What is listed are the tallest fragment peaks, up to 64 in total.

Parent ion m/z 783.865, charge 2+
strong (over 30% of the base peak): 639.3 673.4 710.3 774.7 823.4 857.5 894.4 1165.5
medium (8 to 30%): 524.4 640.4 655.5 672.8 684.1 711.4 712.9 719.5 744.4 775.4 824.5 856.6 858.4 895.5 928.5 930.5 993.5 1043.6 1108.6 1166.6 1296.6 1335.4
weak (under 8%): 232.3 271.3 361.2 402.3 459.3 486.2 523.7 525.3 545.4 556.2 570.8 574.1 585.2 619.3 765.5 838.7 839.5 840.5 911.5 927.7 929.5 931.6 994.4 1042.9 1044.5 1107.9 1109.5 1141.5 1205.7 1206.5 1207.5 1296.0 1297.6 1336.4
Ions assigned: 710.3 y(6); 894.4 y(8); 823.4 y(7); 857.5 b(9); 774.7 precursor-H2O^2; 1165.5 y(11); 639.3 y(5); 673.4 b(7); 744.4 b(8); 712.9 y(13)^2; 928.5 b(10); 895.5 y(8)+i; 711.4 y(6)+i; 993.5 y(9); 524.4 y(4); 1296.6 y(12); 824.5 y(7)+i; 1166.6 y(11)+i; 858.4 b(9)+i; 1108.6 y(10); 1043.6 b(11); 640.4 y(5)+i; 929.5 b(10)+i; 1297.6 y(12)+i; 839.5 b(9)-H2O; 994.4 y(9)+i; 556.2 b(6)-H2O; 361.2 y(3); 1109.5 y(10)+i; 1206.5 b(12); 402.3 b(4); 1044.5 b(11)+i; 232.3 y(2); 1207.5 b(12)+i; 525.3 y(4)+i; 459.3 b(5); 911.5 b(10)-NH3; 271.3 b(3)
Proposed sequence: AAQMGDVAIADYEGR - firm
Modifications: none | Molecular formula: C65H103N19O24S | Monoisotopic mass: 1565.7144 Da | Intensity explained: 82% | Bond coverage: 12 of 14 | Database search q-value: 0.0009 | Protein match: Trigger factor (tig, B1XL18) | Location: 165-179 | Observed mass: 1565.715 Da | Order not shown by the fragments: G14-R15

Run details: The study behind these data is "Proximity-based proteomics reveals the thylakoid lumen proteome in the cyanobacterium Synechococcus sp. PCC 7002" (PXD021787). Species listed for the study: Synechococcus sp. and Picosynechococcus sp. PCC 7002. Sample details: strain: PCC 7002; material: cells; medium: A+ medium, 37 °C, continuous light; treatment: biotin-phenol 2.5 mM 30 min then H2O2 10 mM 1 min (APEX2 labelling); extract: streptavidin enrichment of biotinylated proteins, on-bead trypsin digest. The proteins were cleaved with trypsin. MS used: Q Exactive HF-X. Expect fragment mass errors of up to 0.5 m/z.